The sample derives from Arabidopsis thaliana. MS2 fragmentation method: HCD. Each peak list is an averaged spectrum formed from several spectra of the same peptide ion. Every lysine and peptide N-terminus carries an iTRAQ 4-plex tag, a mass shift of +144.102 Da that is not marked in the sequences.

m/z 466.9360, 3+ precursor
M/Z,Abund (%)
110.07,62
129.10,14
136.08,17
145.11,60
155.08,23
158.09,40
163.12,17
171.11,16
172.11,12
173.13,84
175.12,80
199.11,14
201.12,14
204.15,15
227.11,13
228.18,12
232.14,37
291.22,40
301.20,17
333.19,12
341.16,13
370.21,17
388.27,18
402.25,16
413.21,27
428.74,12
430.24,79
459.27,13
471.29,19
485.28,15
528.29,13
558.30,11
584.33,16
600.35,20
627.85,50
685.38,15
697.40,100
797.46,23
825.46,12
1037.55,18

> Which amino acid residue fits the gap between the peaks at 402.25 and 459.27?
Subtraction gives 57.02, which matches the residue mass of glycine (G) (57.02).

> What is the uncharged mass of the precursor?
Subtract 1.00728 from the m/z and multiply the result by 3: 1397.786 Da.

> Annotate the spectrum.
intact tag = 145.11 | internal-PG = 155.08 | y1-NH3 = 158.09 | internal-LG = 171.11 | y1 = 175.12 | internal-PT = 199.11 | a1 = 204.15 | b1 = 232.14 | y3 = 333.19 | b3 = 402.25 | y4-NH3 = 413.21 | b8^2 = 428.74 | y4 = 430.24 | b4 = 459.27 | b9^2 = 485.28 | b5-H2O = 528.29 | b11^2 = 584.33 | y6 = 600.35 | b6-NH3 = 685.38 | y7 = 697.40 | y11-NH3 = 1037.55

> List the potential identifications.
SLGGSRPGLPTGR
Estimated probability: 99%